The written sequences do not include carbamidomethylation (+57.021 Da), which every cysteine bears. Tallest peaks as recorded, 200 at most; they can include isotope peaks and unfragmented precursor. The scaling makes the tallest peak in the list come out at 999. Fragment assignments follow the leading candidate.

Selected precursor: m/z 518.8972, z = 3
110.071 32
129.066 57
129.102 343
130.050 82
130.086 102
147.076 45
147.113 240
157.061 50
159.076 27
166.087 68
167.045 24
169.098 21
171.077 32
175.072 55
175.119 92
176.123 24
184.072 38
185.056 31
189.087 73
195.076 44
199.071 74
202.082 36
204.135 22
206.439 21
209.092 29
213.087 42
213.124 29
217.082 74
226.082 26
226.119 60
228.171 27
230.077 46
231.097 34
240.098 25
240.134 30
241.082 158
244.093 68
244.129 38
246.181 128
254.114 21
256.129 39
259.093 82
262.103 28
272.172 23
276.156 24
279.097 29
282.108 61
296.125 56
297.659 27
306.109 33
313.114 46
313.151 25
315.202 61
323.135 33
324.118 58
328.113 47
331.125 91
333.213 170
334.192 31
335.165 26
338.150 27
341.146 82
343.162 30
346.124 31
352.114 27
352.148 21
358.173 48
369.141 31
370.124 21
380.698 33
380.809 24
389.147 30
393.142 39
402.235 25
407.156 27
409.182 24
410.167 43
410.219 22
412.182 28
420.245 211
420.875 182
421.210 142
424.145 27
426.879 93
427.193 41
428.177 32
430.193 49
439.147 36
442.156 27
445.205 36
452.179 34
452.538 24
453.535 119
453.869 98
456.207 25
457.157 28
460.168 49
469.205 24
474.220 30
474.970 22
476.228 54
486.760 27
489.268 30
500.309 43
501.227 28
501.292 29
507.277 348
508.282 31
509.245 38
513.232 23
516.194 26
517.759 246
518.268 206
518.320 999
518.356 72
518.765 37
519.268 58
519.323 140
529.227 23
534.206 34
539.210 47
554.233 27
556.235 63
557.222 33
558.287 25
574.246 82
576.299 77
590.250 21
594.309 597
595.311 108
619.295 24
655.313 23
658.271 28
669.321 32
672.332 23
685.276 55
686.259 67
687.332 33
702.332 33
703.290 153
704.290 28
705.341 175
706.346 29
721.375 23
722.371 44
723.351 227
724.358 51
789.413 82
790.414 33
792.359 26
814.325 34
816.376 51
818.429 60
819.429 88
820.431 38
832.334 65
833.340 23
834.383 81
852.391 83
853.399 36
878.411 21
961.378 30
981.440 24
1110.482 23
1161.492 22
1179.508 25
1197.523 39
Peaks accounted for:
594.309,y6
507.277,y5
129.102,y1-H2O
147.113,y1
723.351,y7
420.245,y4
705.341,y7-H2O
333.213,y3
241.082,internal EE-H2O
703.290,b6
246.181,y2
595.311,y6 M+1
130.086,y1-NH3
852.391,y8
259.093,internal EE
341.146,b3-NH3
574.246,b5
834.383,y8-H2O
576.299,y6-H2O
199.071,internal SE-H2O
217.082,internal SE
189.087,internal SE-CO
244.093,internal SSS-H2O
686.259,b6-NH3
832.334,b7
556.235,b5-H2O
315.202,y3-H2O
685.276,b6-H2O
175.072,internal SS
724.358,y7 M+1
157.061,internal SS-H2O
358.173,b3
328.113,internal SEE-H2O
230.077,b2
147.076,internal SS-CO
427.193,b4-H2O
1197.523,y11
244.129,internal DK
202.082,a2
445.205,b4
853.399,y8 M+1
814.325,b7-H2O
231.097,internal EE-CO
557.222,b5-NH3
171.077,b3-NH3^2
428.177,b4-NH3
346.124,internal SEE
508.282,y5 M+1
474.220,internal KSEE
961.378,b8
489.268,y5-H2O
706.346,y7-H2O M+1
262.103,internal SSS
704.290,b6 M+1
228.171,y2-H2O
297.659,y6^2
516.194,b9-NH3^2
402.235,y4-H2O
1179.508,y11-H2O
981.440,y9
1110.482,y10
833.340,b7 M+1
352.148,b6^2
590.250,y11-H2O^2
Leading candidate: NDKSEEEQ[+0.9840]SSSSVK, 99%
Molecular formula: C60H99N17O31
Calculated mass: 1553.6693 Da
Mass error: +0.3 ppm
Matched intensity: 48%
Cleavages seen: 12 of 13
Protein: Heterogeneous nuclear ribonucleoproteins C1/C2 (HNRNPC, P07910)
Residues: 230-243
Organism: Homo sapiens
Neutral mass: 1553.670 Da
Residues the ladder does not order: N1-D2

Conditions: Species: Homo sapiens. Conditions of this sample: clinical group: histologically normal; time: adult; material: natural killer cells; extract: SDS-PAGE gel protein fractionation; method: gel fractionation, LTQ Orbitrap Elite; fraction: 16. The sample was digested using trypsin. Fragmented using HCD.